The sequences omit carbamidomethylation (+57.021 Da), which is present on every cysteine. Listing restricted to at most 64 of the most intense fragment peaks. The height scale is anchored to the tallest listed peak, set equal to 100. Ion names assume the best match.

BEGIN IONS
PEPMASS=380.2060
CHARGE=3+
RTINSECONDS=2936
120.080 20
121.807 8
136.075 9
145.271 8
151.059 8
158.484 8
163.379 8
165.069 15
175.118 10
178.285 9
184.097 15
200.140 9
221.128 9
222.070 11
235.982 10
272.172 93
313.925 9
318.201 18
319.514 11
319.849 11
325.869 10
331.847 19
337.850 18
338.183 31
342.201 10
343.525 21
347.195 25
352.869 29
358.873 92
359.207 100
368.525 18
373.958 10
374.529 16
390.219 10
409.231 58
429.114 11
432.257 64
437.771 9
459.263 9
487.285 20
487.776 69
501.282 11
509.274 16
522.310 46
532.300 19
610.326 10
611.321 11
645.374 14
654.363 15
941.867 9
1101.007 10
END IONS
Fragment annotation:
y1: 175.118
y2: 272.172
y5++: 318.201
prec-CH4SO+++: 358.873
prec-CH4SO+++ M+1: 359.207
prec-NH3+++: 374.529
y3: 409.231
y6++: 432.257
y7-NH3++: 487.776
y4: 522.310
Candidates: {"M[+15.9949]QK[+100.0160]IIHPR": 0.99}
Modified residues: oxidation on M1 and succinylation on K3
Calculated monoisotopic mass: 1137.5965 Da
Explained intensity: 51%
Backbone bonds with an ion: 6 of 7
Source protein: Threonine dehydratase, mitochondrial (ILV1, P00927)
Neutral mass: 1137.596 Da
Residues the ladder does not order: M1-Q2

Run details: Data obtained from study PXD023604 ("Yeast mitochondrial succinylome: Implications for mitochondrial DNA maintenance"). The sample originates from Saccharomyces cerevisiae. Mitoplast proteins acetone-precipitated, reduced, alkylated, trypsin-digested, oxidised with H2O2, C18 SPE; 5% kept for protein background, 95% enriched with anti-succinyllysine antibody resin; LC-MS/MS on LTQ Orbitrap Elite. Sample details: material: mitochondria (mitoplasts); genotype: wild type; extract: anti-succinyllysine enrichment. Proteins were subjected to digestion with trypsin. Instrument: LTQ Orbitrap Elite; fragmentation: HCD.